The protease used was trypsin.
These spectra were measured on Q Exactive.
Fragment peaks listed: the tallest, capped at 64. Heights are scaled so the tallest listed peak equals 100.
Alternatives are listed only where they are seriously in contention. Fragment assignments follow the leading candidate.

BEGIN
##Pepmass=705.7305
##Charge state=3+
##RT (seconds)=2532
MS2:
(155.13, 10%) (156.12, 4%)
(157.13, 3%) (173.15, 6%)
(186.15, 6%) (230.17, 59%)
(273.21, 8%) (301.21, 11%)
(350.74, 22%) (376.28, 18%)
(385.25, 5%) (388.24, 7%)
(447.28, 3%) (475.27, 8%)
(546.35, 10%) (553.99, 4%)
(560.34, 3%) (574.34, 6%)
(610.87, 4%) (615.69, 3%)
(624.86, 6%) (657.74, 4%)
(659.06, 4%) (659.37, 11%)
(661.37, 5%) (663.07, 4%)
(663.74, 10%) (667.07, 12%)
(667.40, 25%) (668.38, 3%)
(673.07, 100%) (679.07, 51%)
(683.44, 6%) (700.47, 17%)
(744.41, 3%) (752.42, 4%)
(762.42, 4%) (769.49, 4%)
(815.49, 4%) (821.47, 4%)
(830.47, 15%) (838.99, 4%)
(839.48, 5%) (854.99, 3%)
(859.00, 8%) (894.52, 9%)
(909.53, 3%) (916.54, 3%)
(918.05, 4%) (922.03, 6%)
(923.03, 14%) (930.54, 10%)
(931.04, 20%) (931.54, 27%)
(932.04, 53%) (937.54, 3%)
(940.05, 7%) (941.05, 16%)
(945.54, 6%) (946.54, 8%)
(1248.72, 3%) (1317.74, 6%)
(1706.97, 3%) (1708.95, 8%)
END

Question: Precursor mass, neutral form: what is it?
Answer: From (m/z − 1.00728) × 3 we get 2114.170 Da.

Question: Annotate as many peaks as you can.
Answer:
376.28 → y1+
700.47 → y4+
350.74 → y4++
301.21 → b1+
388.24 → b2+
475.27 → b3+
574.34 → b4+
661.37 → b5+
762.42 → b6+
560.34 → b7++
1248.72 → b8+
624.86 → b8++
683.44 → y4-NH3+
769.49 → y5-H3PO4+
385.25 → y5-H3PO4++
668.38 → y7-H2O++
815.49 → y11-H3PO4++
859.00 → y12-H3PO4++
744.41 → b6-H2O+
1317.74 → b9-H3PO4+
659.37 → b9-H3PO4++
821.47 → b12-H3PO4++
273.21 → a1+
447.28 → a3+
546.35 → a4+
673.07 → parent-H3PO4+++
230.17 → tag ion

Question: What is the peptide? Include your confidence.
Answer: (+229.16)-ASSVSTK(+229.16)ES(+79.97)PARK(+229.16) [0.99]